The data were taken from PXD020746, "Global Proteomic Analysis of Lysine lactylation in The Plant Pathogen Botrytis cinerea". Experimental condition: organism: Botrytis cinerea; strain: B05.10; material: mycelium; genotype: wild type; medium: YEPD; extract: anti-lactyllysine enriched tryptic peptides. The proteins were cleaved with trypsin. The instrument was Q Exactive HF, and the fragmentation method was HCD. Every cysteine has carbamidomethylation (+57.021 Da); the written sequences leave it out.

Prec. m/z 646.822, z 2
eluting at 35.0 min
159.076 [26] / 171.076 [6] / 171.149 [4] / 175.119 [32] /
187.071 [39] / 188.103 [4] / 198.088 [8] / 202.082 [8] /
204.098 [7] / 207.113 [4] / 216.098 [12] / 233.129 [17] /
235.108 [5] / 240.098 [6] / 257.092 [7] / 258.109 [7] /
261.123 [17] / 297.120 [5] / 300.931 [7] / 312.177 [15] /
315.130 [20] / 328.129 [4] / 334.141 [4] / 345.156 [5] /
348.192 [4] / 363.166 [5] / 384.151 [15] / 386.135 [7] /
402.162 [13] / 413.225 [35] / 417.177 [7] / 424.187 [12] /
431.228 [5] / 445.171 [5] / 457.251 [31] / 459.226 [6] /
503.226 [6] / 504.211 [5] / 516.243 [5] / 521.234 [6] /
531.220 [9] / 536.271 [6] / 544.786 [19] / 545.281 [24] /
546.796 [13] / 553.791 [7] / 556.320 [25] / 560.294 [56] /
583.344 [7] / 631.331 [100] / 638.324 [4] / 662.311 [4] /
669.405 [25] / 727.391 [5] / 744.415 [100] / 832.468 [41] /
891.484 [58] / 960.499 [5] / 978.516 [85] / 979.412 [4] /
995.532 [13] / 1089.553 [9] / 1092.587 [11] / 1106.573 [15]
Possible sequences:
#1 GEQSFLAFTHR - 0.99
PTMs: none
Chemical formula: C58H85N17O17
Monoisotopic mass: 1291.6309 Da
Share of listed intensity explained: 70%
Backbone bonds with an ion: 9 of 10
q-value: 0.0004
Identified fragments: y1 +R 175.119, y2 +H 312.177, y3 +T 413.225, y4 +F 560.294, y5 +A 631.331, y6 +L 744.415, y7 +F 891.484, y8 +S 978.516, y9 +Q 1106.573, y9(2+) 553.791, b2 +GE 187.071, b3 +Q 315.130, b4 +S 402.162, b6 +FL 662.311, y6-NH3 727.391, y8-H2O 960.499, y9-NH3 1089.553, y9-H2O(2+) 544.786, y9-NH3(2+) 545.281, b3-H2O 297.120, b4-H2O 384.151, b5-H2O 531.220, a2 159.076, QS-CO internal 188.103, QS-H2O internal 198.088, SF-CO internal 207.113, QS internal 216.098, SF internal 235.108, EQ-H2O internal 240.098, EQ internal 258.109, QSF-H2O internal 345.156, SFL internal 348.192, QSF internal 363.166